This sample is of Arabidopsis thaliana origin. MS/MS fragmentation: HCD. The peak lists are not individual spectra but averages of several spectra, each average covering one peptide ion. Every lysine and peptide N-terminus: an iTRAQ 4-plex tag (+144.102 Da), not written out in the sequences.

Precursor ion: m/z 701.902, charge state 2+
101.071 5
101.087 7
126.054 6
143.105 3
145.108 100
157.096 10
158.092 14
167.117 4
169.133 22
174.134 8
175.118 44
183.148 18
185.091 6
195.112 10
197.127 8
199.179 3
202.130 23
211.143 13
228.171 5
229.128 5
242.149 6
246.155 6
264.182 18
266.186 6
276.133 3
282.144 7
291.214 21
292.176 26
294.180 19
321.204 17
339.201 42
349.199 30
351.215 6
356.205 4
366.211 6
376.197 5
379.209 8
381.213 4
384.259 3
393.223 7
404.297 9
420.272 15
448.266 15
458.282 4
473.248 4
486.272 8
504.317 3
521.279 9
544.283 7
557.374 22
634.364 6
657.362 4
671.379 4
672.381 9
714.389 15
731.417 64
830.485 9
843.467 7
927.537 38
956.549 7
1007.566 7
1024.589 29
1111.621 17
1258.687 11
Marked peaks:
101.07 immonium Q
145.11 cleaved tag
157.10 internal SP-CO
158.09 y1-NH3
167.12 internal PP-CO
169.13 internal PV-CO
175.12 y1
183.15 internal PL-CO
185.09 internal SP
195.11 internal PP
197.13 internal PV
211.14 internal PL
229.13 y2-NH3
242.15 internal LQ
246.16 y2
264.18 a1
276.13 internal QF
282.14 internal SPP
292.18 b1
294.18 internal PPV
339.20 internal PLQ
351.22 a2
366.21 y6^2+
376.20 y3-NH3
379.21 b2
381.21 internal SPPV
393.22 y3
448.27 a3
486.27 internal PLQF
504.32 internal PPVPL
521.28 y4
634.36 y5
672.38 b5
714.39 y6-NH3
731.42 y6
830.49 y7
927.54 y8
1007.57 y9-NH3
1024.59 y9
1111.62 y10
Peptide: FSPPVPLQFAR
Posterior probability: 0.99
Formula: C65[13C]3H103N16[15N]O15
Bond coverage: 10 of 10
Protein match: Probable inactive linolenate hydroperoxide lyase (CYP74B2, B3LF83)
Taxon: Arabidopsis thaliana